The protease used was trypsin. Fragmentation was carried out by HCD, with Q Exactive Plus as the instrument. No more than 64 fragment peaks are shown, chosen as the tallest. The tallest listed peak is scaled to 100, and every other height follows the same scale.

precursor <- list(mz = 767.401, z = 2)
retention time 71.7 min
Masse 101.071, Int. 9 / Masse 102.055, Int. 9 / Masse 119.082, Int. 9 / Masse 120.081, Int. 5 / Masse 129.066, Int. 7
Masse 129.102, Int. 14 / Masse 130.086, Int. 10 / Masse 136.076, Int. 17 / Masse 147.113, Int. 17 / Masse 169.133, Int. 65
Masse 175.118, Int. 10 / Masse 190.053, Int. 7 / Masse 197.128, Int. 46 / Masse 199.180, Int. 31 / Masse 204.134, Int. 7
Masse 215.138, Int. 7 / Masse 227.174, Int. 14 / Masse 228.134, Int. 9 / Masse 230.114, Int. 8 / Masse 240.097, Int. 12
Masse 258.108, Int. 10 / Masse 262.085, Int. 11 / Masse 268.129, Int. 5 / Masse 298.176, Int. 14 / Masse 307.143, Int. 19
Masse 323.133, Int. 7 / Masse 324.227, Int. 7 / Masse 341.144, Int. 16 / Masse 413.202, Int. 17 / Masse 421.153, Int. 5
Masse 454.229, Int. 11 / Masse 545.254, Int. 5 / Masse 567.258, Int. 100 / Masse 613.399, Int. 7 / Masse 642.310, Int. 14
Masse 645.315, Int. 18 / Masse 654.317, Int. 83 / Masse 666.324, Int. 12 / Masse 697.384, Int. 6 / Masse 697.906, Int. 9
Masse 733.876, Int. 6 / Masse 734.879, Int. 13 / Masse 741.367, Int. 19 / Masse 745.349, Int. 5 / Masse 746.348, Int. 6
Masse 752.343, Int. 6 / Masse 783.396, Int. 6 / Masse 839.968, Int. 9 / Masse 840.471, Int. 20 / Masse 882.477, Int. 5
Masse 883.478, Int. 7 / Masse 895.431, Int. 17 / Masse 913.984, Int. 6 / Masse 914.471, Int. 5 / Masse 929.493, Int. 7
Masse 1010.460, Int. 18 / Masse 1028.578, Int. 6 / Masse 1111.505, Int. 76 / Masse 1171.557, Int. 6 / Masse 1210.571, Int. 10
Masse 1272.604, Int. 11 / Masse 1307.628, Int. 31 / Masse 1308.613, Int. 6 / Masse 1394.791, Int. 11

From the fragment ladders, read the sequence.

From precursor m/z 767.401 and charge 2+, the neutral mass comes to 1532.787 Da.

y-ion series, C-terminus onward, starting at 19.018 (water plus a proton):
y1 147.113: +128.095 = K
y2 307.143: +160.030 = C(+57.02)
y4 567.258: +260.115 = a gap (could be L/I + M(+15.99), or P + Y, in either order)
y5 666.324: +99.066 = V
y7 895.431: +229.107 = a gap (could be Q + T, in either order)
y8 1010.460: +115.029 = D
y9 1111.505: +101.045 = T
y10 1210.571: +99.066 = V
y11 1307.628: +97.057 = P
Interval from the last y ion to the full peptide (MH+): 226.17 = a gap consistent with L/I + L/I

Start at 1.007 (a proton) and follow the b series from the N-terminus:
b2 227.174: +226.167 = a gap consistent with L/I + L/I
b3 324.227: +97.053 = P

What the steps support is [gap 226.167]PVTD[gap 229.107]V[gap 260.115]C(+57.02)K; they leave the rest open.

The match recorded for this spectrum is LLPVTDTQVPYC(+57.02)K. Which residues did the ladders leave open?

226.167 = LL (calculated 226.168)
229.107 = TQ (calculated 229.106)
260.115 = PY (calculated 260.116)
Total: 1532.791 Da calculated, 1532.787 Da from the precursor.

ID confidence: confident, 99%
Ion assignments:
  147.113 y1
  307.143 y2
  567.258 y4
  666.324 y5
  895.431 y7
  1010.460 y8
  1111.505 y9
  1210.571 y10
  1307.628 y11
  654.317 y11++
  227.174 b2
  324.227 b3
  129.102 y1-H2O
  130.086 y1-NH3
  645.315 y11-H2O++
  199.180 a2
  169.133 int PV-CO
  197.128 int PV
  228.134 int QV
  230.114 int TQ
  298.176 int PVT
  413.202 int PVTD
  421.153 int PYC(+57.02)
  642.310 int PVTDTQ
  101.071 immonium Q
  136.076 immonium Y